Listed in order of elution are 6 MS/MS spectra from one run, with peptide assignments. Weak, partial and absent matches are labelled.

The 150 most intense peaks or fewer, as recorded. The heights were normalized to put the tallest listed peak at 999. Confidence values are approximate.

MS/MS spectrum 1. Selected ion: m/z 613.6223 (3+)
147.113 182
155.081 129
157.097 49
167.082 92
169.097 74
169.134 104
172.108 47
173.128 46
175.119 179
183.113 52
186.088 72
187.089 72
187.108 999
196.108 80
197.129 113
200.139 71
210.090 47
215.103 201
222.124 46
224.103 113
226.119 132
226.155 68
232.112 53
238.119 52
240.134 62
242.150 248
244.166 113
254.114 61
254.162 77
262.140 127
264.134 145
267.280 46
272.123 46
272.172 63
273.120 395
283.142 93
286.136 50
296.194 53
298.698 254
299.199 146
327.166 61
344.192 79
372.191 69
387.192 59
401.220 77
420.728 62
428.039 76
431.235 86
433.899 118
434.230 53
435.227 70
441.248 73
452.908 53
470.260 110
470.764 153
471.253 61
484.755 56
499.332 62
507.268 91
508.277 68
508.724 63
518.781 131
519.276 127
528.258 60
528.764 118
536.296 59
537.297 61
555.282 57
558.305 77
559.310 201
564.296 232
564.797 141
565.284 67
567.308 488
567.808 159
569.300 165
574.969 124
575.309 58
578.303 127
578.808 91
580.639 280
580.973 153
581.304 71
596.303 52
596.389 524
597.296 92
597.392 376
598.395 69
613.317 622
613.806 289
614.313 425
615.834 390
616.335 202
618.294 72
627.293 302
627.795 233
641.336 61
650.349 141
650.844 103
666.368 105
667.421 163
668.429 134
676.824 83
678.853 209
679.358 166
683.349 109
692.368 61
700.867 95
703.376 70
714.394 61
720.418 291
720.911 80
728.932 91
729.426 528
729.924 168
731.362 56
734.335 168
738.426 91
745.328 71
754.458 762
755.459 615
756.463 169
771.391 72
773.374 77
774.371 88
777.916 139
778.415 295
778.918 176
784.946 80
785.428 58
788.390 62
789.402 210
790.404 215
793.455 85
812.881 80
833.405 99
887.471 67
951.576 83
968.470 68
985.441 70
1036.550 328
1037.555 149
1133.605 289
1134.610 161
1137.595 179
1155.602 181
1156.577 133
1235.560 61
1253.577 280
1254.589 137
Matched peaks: y1 = 147.11, a2 = 187.11, b2 = 215.10, y2 = 262.14, y5 = 559.31, y12-H3PO4²⁺ = 578.30, y12-H3PO4²⁺ 13C = 578.81, y12-H2O²⁺ = 618.29, y12²⁺ = 627.29, y12²⁺ 13C = 627.80, y13²⁺ = 676.82, y16²⁺ = 812.88, y12-H3PO4 = 1155.60, y12-H2O = 1235.56, y12 = 1253.58, y12 13C = 1254.59
First choice: DVSGQVPSAGKSS[+79.9663]PTVDK, 0.65; alternatively DVSGQVPSAGKS[+79.9663]SPTVDK, 0.15; alternatively DVSGQVPS[+79.9663]AGKSSPTVDK, 0.05
Too few site-determining ions to place the modification firmly.
Protein match: Chloride channel CLIC-like protein 1 (Clcc1, Q99LI2)
Neutral mass: 1837.845 Da

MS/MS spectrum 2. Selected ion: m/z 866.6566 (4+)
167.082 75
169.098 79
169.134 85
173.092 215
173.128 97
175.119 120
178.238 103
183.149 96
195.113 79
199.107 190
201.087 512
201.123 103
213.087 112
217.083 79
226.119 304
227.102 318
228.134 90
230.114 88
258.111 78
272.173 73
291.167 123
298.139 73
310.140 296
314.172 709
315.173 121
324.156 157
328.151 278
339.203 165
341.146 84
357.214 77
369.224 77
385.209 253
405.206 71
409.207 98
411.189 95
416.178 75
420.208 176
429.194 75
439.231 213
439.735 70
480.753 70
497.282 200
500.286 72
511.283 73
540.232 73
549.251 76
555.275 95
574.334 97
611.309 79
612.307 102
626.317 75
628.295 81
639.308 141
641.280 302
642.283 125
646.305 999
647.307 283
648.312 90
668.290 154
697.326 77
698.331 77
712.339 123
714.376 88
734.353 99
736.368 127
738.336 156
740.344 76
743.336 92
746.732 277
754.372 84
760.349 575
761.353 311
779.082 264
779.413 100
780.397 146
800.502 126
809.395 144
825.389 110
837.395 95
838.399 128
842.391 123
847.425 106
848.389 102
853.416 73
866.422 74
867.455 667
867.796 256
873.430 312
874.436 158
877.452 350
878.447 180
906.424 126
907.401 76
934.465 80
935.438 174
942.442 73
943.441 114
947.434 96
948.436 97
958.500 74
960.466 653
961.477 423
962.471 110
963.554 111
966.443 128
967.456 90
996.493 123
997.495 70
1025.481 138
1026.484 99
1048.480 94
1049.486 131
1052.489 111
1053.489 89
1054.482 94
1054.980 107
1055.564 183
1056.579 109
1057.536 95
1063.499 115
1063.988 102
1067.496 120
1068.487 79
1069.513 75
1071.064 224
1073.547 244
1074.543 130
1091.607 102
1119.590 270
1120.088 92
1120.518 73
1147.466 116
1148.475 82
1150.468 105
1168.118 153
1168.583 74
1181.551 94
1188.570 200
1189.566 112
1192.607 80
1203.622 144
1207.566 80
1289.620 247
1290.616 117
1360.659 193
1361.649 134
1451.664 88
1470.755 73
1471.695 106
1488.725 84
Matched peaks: a2 = 173.09, b2 = 201.09, y3 = 291.17, int APE = 298.14, int PET-H2O = 310.14, b3 = 314.17, b3 13C = 315.17, int PET = 328.15, int NPE = 341.15, a4 = 357.21, b4 = 385.21, int QATD = 416.18, y4 = 420.21, y5 = 549.25, int PETVQ = 555.28, b6 = 611.31, int PETVQA = 626.32, y6-H2O = 628.30, y6 = 646.31, y6 13C = 647.31, y6 13C2 = 648.31, y7 = 760.35, y7 13C = 761.35, y8 = 873.43, y8 13C = 874.44, b9 = 942.44, y9-NH3 = 943.44, y9 = 960.47, y9 13C = 961.48, b10-H2O = 1025.48, b10-H2O 13C = 1026.48, y19²⁺ = 1048.48, y10 = 1073.55, y10 13C = 1074.54, y11 = 1188.57, y11 13C = 1189.57, y12 = 1289.62, y12 13C = 1290.62, y13 = 1360.66, y14-NH3 = 1471.70, y14 = 1488.73
First choice: AELAPETTETPVET[+79.9663]PETVQATDLSLNPEEGSK, 0.45; alternatively AELAPETTET[+79.9663]PVETPETVQATDLSLNPEEGSK, 0.35; alternatively AELAPETT[+79.9663]ETPVETPETVQATDLSLNPEEGSK, 0.05; alternatively AELAPETTETPVETPET[+79.9663]VQATDLSLNPEEGSK, 0.05
Too few site-determining ions to place the modification firmly.
Protein match: Proline-rich transmembrane protein 2 (Prrt2, E9PUL5)
Neutral mass: 3462.597 Da

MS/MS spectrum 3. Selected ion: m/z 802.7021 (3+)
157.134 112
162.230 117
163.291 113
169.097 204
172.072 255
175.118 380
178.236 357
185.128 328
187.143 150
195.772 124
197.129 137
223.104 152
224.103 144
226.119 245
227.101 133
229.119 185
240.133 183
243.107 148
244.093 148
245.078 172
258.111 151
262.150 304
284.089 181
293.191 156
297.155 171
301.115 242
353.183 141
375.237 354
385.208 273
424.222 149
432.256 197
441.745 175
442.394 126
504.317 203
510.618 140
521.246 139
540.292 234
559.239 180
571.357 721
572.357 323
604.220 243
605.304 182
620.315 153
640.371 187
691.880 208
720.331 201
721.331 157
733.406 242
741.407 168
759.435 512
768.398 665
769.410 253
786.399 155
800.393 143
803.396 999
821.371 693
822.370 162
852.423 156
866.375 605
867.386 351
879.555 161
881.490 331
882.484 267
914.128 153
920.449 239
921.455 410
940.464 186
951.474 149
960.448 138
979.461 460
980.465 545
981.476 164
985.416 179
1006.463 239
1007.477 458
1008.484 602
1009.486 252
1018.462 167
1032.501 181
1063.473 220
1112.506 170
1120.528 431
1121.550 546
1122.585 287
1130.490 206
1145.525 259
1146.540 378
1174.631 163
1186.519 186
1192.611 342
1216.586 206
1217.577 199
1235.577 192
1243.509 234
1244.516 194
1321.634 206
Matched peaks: int GGG = 172.07, y1 = 175.12, int AGGG = 243.11, y2 = 262.15, y3 = 375.24, b6-H3PO4 = 540.29, y5 = 571.36, y5 13C = 572.36, y6-H3PO4 = 640.37, b8-H3PO4 = 768.40, y16-H3PO4²⁺ = 786.40, b8 = 866.38, b8 13C = 867.39, b9-H3PO4 = 881.49, b9 = 979.46, b9 13C = 980.47, b9 13C2 = 981.48, y8 = 985.42, y12-H3PO4 = 1145.53, y12 = 1243.51, y12 13C = 1244.52
First choice: GRSGS[+79.9663]IVELLAGGGSSC[+57.0215]S[+79.9663]PVLSR, 0.65; alternatively GRS[+79.9663]GSIVELLAGGGSSC[+57.0215]S[+79.9663]PVLSR, 0.30
Too few site-determining ions to place the modification firmly.
Protein match: Huntingtin (Htt, P42859)
Neutral mass: 2405.084 Da

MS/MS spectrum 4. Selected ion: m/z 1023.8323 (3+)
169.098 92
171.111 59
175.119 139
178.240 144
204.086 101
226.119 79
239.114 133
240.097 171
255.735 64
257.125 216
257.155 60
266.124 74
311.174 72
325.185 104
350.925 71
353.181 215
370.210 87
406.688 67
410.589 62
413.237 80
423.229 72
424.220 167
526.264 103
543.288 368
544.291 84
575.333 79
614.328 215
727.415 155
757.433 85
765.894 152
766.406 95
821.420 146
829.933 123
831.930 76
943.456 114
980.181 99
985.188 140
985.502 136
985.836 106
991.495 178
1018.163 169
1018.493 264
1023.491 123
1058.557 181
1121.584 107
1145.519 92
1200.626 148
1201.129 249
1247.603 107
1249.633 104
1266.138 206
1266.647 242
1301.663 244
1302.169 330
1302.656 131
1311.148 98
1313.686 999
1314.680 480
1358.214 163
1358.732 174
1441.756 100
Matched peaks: int AP = 169.10, y1 = 175.12, int QP = 226.12, b2-H2O = 239.11, b2-NH3 = 240.10, b2 = 257.13, int HQ = 266.12, b3-NH3 = 353.18, b3 = 370.21, b4-H2O = 423.23, b4-NH3 = 424.22, y5-NH3 = 526.26, y5 = 543.29, y5 13C = 544.29, y6 = 614.33, y7 = 727.42, b14-H3PO4²⁺ = 765.89, b15-H3PO4²⁺ = 829.93, parent-NH3³⁺ = 1018.16, parent-NH3³⁺ 13C = 1018.49, y10 = 1058.56, y21-H3PO4²⁺ = 1121.58, y23-H3PO4²⁺ = 1200.63, y23-H3PO4²⁺ 13C = 1201.13, b11-H2O = 1247.60, y23²⁺ = 1249.63, y24-H3PO4²⁺ = 1266.14, y24-H3PO4²⁺ 13C = 1266.65, y25-H3PO4²⁺ = 1301.66, y25-H3PO4²⁺ 13C = 1302.17, y13 = 1313.69, y13 13C = 1314.68, y26-H3PO4²⁺ = 1358.21, y14 = 1441.76
First choice: QQIAMSAIVRS[+79.9663]PEHQPSAMSLLAPPSSR, 0.80; alternatively QQIAMS[+79.9663]AIVRSPEHQPSAMSLLAPPSSR, 0.10
Too few site-determining ions to place the modification firmly.
Protein match: Citron Rho-interacting kinase (Cit, P49025)
Neutral mass: 3068.475 Da

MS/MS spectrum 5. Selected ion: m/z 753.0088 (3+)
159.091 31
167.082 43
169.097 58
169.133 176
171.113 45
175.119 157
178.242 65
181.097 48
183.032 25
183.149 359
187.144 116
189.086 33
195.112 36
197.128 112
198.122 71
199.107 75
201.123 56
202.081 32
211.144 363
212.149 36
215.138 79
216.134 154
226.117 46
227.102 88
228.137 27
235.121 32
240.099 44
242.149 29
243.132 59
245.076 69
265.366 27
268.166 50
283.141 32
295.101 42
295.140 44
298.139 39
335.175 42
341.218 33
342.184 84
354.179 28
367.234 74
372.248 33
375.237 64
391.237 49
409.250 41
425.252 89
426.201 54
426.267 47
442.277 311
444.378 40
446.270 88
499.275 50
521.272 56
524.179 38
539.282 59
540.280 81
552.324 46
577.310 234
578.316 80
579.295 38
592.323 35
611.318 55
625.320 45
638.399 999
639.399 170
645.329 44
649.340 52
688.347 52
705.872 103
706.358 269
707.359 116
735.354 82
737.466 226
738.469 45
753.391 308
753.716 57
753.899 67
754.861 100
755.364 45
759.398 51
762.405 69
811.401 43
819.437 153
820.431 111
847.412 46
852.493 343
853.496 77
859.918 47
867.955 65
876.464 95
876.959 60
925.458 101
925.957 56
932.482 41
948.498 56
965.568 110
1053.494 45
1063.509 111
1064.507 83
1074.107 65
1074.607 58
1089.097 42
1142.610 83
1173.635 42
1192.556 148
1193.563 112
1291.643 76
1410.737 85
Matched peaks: y1 = 175.12, b2 = 189.09, y3 = 375.24, b5-H3PO4 = 426.20, y4 = 446.27, b5 = 524.18, b6-H3PO4 = 539.28, y5 = 577.31, y5 13C = 578.32, y6-H2O = 688.35, y6 = 706.36, y6 13C = 707.36, y7 = 819.44, y8 = 948.50, y9 = 1063.51, y9 13C = 1064.51, y10 = 1192.56, y10 13C = 1193.56, y11 = 1291.64
First choice: TSS[+79.9663]PAIQNSVEDELEMATVR, 0.85; alternatively TS[+79.9663]SPAIQNSVEDELEMATVR, 0.05; alternatively T[+79.9663]SSPAIQNSVEDELEMATVR, 0.05
Too few site-determining ions to place the modification firmly.
Modifications: phosphorylation on S3
Bonds covered: 12 of 19
Protein match: Kv channel-interacting protein 4 (Kcnip4, Q6PHZ8)
Neutral mass: 2256.005 Da

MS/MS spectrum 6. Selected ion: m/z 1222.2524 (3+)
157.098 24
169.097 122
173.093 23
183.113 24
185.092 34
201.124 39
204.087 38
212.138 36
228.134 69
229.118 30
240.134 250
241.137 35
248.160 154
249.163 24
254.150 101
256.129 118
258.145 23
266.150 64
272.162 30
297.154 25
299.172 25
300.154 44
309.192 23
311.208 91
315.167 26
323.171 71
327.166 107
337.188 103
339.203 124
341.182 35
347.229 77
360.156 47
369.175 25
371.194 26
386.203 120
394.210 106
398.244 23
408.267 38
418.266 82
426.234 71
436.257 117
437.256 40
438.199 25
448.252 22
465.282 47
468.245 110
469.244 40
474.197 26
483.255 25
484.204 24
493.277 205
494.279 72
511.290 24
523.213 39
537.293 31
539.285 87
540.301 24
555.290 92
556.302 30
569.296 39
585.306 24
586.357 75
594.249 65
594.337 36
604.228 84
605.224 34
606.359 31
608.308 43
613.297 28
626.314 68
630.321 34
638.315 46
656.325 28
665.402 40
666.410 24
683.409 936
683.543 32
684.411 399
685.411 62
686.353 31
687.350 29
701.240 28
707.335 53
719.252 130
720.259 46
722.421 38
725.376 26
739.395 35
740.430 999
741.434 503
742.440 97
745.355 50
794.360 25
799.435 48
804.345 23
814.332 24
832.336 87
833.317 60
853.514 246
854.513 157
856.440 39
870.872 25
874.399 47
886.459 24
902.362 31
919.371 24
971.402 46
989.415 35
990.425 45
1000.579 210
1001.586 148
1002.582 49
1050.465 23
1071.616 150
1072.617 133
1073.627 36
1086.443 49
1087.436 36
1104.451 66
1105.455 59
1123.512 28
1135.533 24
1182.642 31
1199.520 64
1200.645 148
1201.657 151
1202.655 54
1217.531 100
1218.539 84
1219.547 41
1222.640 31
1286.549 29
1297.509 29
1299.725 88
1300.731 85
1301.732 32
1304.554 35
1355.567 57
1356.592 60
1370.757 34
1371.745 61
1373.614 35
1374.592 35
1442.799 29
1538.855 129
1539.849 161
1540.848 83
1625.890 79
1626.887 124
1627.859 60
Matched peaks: int SP-CO = 157.10, int PA = 169.10, int SP = 185.09, y4-NH3²⁺ = 201.12, int LN = 228.13, int DL = 229.12, int PAA = 240.13, int PAA 13C = 241.14, y2 = 248.16, y2 13C = 249.16, b3-H2O = 254.15, int SPA = 256.13, int PPA = 266.15, b3 = 272.16, int SLN-H2O = 297.15, int AVE = 300.15, int SLN = 315.17, int GPPA = 323.17, int SPAA = 327.17, int PPAA = 337.19, int PAAV = 339.20, y3 = 347.23, int PFD = 360.16, b4-NH3 = 369.18, int EGAI = 371.19, b4 = 386.20, y4 = 418.27, int PPAAV = 436.26, int PPAAV 13C = 437.26, int PAAVE = 468.25, int NPFD = 474.20, b5 = 483.26, int PAAVEA = 539.29, int PTEGAI = 569.30, y6 = 586.36, int PFDED = 604.23, b6-NH3 = 613.30, b6 = 630.32, y7-H2O = 665.40, y7-H2O 13C = 666.41, y7 = 683.41, y7 13C = 684.41, y7 13C2 = 685.41, int PFDEDD = 719.25, int PFDEDD 13C = 720.26, y8-H2O = 722.42, y8 = 740.43, y8 13C = 741.43, y8 13C2 = 742.44, b7 = 745.36, y9 = 853.51, y9 13C = 854.51, b8 = 874.40, b9-H2O = 971.40, b9 = 989.42, y10 = 1000.58, y10 13C = 1001.59, y10 13C2 = 1002.58, y11 = 1071.62, y11 13C = 1072.62, y11 13C2 = 1073.63, b10-H2O = 1086.44, b10 = 1104.45, b10 13C = 1105.46, y12-H2O = 1182.64, b11-H2O = 1199.52, y12 = 1200.65, y12 13C = 1201.66, y12 13C2 = 1202.66, b11 = 1217.53, b11 13C = 1218.54, b11 13C2 = 1219.55, b12-H2O = 1286.55, y13 = 1299.73, y13 13C = 1300.73, y13 13C2 = 1301.73, b12 = 1304.55, y14 = 1370.76, y16 = 1538.86, y16 13C = 1539.85, y16 13C2 = 1540.85, y17 = 1625.89, y17 13C = 1626.89
First choice: ASLNPFDEDDLSS[+79.9663]PTEGAISPAAVEAFLGPPAAVTK, 0.75; alternatively ASLNPFDEDDLSSPT[+79.9663]EGAISPAAVEAFLGPPAAVTK, 0.10; alternatively ASLNPFDEDDLSSPTEGAIS[+79.9663]PAAVEAFLGPPAAVTK, 0.05
Too few site-determining ions to place the modification firmly.
Protein match: Rabenosyn-5 (Rbsn, Q80Y56)
Neutral mass: 3663.735 Da

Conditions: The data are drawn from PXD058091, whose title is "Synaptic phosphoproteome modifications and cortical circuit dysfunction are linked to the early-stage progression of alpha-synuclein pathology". Sample organism: Mus musculus. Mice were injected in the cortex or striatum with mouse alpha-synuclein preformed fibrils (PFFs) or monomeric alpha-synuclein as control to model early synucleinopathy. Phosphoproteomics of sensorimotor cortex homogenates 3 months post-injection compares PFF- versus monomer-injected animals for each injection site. Sample details: strain: C57; material: sensorimotor cortex homogenate; treatment: alpha-synuclein preformed fibrils; time: 3 months post-injection; extract: phosphopeptide enrichment (PolyMAC). The digestion used trypsin. Instrument and fragmentation method: Orbitrap Fusion Lumos, HCD.